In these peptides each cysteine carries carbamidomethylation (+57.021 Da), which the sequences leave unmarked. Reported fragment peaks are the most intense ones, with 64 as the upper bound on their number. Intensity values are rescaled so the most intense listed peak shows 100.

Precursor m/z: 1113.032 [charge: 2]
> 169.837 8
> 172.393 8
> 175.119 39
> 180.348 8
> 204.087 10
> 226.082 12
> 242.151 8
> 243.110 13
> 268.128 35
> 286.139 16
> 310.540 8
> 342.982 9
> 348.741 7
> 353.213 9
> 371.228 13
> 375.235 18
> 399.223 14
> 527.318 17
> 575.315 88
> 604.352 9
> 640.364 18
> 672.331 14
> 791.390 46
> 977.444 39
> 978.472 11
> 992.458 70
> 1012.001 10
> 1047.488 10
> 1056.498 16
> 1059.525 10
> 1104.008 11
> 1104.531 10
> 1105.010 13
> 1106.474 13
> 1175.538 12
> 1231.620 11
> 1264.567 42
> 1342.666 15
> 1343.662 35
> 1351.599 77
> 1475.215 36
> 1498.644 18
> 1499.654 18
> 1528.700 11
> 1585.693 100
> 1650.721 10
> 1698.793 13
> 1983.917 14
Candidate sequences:
1) (+42.01)-AKPSTISFSGTEADTDAESLR [99%]
Molecular formula: C93H149N25O38 | Bonds covered: 13 of 20 | Protein match: cAMP-dependent protein kinase regulatory subunit (TRIADDRAFT_37279, B3RMG4) | Order not shown by the fragments: P3-T5, G10-T11, A13-D14, T15-D16, A17-E18, S19-L20
Annotated peaks: 175.119 (y1); 375.235 (y3); 575.315 (y5); 791.390 (y7); 977.444 (y9); 1106.474 (y10); 1264.567 (y12); 1351.599 (y13); 1498.644 (y14); 1585.693 (y15); 1698.793 (y16); 1983.917 (y19); 992.458 (y19(2+)); 1056.498 (y20(2+)); 242.151 (b2); 640.364 (b6); 1650.721 (b16); 672.331 (y6-H2O); 1047.488 (y20-H2O(2+)); 1104.008 (p-H2O(2+)); 1104.531 (p-NH3(2+)); 268.128 (internal PST-H2O); 286.139 (internal PST); 399.223 (internal PSTI); 1499.654 (y14 M+1)

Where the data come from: The origin of the sample is Trichoplax sp. H2. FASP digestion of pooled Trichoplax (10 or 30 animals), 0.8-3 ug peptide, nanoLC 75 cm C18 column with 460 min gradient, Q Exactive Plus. Recorded for this sample: material: whole animals. Cleavage enzyme: trypsin. The method of fragmentation was HCD.